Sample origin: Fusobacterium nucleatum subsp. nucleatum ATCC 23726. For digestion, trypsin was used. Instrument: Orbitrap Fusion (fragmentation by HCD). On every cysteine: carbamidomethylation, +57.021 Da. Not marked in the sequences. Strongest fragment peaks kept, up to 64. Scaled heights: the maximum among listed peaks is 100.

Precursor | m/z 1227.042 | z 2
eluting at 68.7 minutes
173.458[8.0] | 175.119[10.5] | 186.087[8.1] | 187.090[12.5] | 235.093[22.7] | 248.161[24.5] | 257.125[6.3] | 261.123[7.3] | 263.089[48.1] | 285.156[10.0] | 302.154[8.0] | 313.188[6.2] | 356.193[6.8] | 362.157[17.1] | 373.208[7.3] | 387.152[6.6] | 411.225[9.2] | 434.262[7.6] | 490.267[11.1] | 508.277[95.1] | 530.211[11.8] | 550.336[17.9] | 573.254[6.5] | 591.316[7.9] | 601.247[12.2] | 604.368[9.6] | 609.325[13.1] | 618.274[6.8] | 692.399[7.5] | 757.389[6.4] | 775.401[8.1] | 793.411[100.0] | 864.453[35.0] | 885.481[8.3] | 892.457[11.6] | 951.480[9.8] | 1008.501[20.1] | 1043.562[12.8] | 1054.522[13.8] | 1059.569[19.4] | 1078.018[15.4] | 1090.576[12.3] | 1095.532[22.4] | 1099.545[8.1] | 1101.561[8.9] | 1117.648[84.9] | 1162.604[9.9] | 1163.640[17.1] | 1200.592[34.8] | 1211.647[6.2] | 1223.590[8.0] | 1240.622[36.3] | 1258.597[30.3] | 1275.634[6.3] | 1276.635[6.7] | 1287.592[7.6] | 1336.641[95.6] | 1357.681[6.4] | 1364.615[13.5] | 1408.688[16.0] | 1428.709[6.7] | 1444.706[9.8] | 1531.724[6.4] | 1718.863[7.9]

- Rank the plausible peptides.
  MMVANASGCSSVYSGSAPSTPYTK
How sure: almost certain
Next best: none close

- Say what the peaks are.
  internal AN (186.087) | a2 (235.093) | y2 (248.161) | internal ANA (257.125) | internal PY (261.123) | b2 (263.089) | internal VAN (285.156) | internal MVA (302.154) | internal VANA (356.193) | b3 (362.157) | y3 (411.225) | y4-H2O (490.267) | y4 (508.277) | b5-NH3 (530.211) | y5-H2O (591.316) | b6-NH3 (601.247) | y5 (609.325) | b6 (618.274) | y7-H2O (775.401) | y7 (793.411) | y8 (864.453) | y9 (951.480) | y10 (1008.501) | y11 (1095.532) | y12 (1258.597) | y14 (1444.706) | y15 (1531.724)

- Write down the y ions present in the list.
  y2, y3, y4, y5, y7, y8, y9, y10, y11, y12, y14 and y15.

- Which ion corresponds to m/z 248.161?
  That peak, m/z 248.161, is y2: the last 2 residues (TK), charge 1+.

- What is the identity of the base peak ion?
  The ion at m/z 793.411 is y7, corresponding to the last 7 residues (PSTPYTK), charge 1+.